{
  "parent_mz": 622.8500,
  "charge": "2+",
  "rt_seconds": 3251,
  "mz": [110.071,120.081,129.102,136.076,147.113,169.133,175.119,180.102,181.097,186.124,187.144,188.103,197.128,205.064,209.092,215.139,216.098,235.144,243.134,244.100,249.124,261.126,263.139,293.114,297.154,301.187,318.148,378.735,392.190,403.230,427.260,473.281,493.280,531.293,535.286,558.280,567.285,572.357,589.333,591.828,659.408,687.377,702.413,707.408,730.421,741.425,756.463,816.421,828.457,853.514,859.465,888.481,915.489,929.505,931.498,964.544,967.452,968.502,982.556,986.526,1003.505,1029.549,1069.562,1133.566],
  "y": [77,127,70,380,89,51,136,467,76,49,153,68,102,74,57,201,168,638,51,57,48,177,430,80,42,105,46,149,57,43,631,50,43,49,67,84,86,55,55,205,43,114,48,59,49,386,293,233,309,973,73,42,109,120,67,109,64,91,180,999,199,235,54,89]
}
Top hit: VYEPPAQVTLK 99%
Calculated monoisotopic mass: 1243.6812 Da
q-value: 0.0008
Stretches of unproven order: V1-Y2, A6-L10
Ion assignments:
129.102	y1-H2O
136.076	Imm-Y
147.113	y1
235.144	a2
263.139	b2
297.154	PAQ internal
378.735	y7^2
427.260	y8^2
493.280	PPAQV internal
659.408	y6
756.463	y7
853.514	y8
964.544	y9-H2O
982.556	y9
Further peaks fit a co-eluting peptide: IM[Oxidation]GTSPLQIDR [z=2] - y1 175.119, b2 261.126, b3 318.148, y3 403.230, y6 741.425, y7 828.457, y8 929.505, y9 986.526, y10 1133.566

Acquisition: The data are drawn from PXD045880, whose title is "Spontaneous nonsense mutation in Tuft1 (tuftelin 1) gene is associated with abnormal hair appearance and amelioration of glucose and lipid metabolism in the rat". Sample from Rattus norvegicus. Experimental condition: strain: BXH6 recombinant inbred; material: liver; genotype: wild type. The proteins had been digested by trypsin. These are HCD spectra acquired on Orbitrap Exploris 480.